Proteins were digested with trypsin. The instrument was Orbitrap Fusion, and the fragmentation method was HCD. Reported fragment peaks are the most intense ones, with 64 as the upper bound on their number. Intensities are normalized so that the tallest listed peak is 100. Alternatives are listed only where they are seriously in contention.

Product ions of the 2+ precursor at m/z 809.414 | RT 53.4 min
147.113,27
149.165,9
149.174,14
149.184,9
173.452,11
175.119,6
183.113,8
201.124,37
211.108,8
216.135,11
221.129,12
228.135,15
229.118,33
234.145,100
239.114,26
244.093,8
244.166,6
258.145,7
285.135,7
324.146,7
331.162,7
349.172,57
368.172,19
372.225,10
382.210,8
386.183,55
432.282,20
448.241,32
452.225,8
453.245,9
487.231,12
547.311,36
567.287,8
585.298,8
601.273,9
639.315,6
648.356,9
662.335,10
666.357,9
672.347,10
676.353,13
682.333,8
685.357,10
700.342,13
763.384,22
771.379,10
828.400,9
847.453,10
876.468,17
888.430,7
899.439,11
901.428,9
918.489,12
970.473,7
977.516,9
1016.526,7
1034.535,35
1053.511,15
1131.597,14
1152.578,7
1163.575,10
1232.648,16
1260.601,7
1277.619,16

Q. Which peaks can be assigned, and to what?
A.
147.113: y1
183.113: internal-TV-H2O
201.124: internal-TV
216.135: y2-H2O
221.129: a2
228.135: internal-GVA
234.145: y2
239.114: internal-HT
285.135: internal-FH
331.162: y3-H2O
349.172: y3
368.172: b3-H2O
386.183: b3
448.241: y4
487.231: b4
547.311: y5
601.273: b6
648.356: y6
672.347: a7
676.353: y15-H2O 2+
682.333: b7-H2O
685.357: y15 2+
700.342: b7
771.379: b8
828.400: b9
847.453: y9
899.439: b10
918.489: y10
970.473: b11
1053.511: b12-H2O
1131.597: y13
1152.578: b13-H2O
1232.648: y14

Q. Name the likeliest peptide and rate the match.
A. TFHTGGVAGAATVVN[Deamidated]SK
How sure: 0.99
Other possibilities: none close

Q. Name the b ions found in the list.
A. b3, b4, b6, b7, b8, b9, b10 and b11.

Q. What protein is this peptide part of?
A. DNA-directed RNA polymerase subunit beta' (rpoC, Q8RHI7), residues 892 to 908.

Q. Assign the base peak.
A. That's y2 at m/z 234.145, in other words the last 2 residues (SK), charge 1+.